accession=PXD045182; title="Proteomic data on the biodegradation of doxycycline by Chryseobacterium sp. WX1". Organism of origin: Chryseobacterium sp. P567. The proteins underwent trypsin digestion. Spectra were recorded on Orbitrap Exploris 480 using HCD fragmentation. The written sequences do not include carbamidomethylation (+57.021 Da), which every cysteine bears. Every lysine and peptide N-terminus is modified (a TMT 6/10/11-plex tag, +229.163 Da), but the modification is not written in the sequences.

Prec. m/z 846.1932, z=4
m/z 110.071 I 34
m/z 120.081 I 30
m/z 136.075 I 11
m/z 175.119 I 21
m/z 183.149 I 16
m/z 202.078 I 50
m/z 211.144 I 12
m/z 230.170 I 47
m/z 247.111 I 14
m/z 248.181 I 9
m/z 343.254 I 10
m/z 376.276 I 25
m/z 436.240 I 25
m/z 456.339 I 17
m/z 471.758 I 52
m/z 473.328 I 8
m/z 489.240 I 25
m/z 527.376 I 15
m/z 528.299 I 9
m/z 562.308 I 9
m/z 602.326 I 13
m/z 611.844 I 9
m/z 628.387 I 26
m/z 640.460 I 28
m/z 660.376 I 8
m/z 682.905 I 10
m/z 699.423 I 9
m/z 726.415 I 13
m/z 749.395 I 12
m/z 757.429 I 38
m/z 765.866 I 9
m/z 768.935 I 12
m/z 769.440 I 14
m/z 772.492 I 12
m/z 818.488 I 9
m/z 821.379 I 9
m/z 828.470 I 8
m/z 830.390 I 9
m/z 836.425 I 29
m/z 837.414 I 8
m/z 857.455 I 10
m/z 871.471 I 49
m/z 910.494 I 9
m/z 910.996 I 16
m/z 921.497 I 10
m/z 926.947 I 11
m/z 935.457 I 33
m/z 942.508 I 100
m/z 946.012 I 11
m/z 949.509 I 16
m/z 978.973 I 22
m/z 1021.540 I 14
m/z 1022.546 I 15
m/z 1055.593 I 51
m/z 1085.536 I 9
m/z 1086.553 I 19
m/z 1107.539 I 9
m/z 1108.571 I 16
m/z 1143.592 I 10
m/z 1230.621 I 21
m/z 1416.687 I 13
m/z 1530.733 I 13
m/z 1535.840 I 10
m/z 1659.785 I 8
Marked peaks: y1+ +R at 175.119 | y4+ +AQD at 489.240 | y5+ +I at 602.326 | y6+ +F at 749.395 | y7+ +S at 836.425 | y8+ +L at 949.509 | y10+ +GH at 1143.592 | y11+ +S at 1230.621 | y13+ +GE at 1416.687 | y14+ +N at 1530.733 | y14++ at 765.866 | y15+ +E at 1659.785 | y15++ at 830.390 | y17++ +PI at 935.457 | y18++ +S at 978.973 | y21++ +TGV at 1107.539 | b1+ +I at 343.254 | b2+ +I at 456.339 | b4+ +GD at 628.387 | b5+ +E at 757.429 | b6+ +N at 871.471 | b7+ +A at 942.508 | b8+ +L at 1055.593 | y15-H2O++ at 821.379 | y17-NH3++ at 926.947 | int. PI-CO at 183.149 | int. PI at 211.144 | imm(H) at 110.071 | imm(F) at 120.081 | tag ion at 230.170
Ranking:
1) IIGDENALITGVSPIENGESGHLSFIAQDR (prob. 0.99)
Calculated monoisotopic mass: 3380.7415 Da | Intensity explained: 58% | Backbone bonds with an ion: 21 of 29 | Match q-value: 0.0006 | From protein: UDP-3-O-acylglucosamine N-acyltransferase (lpxD, A0A1Z3W409) | Position in protein: 16-45 | Observed mass: 3380.744 Da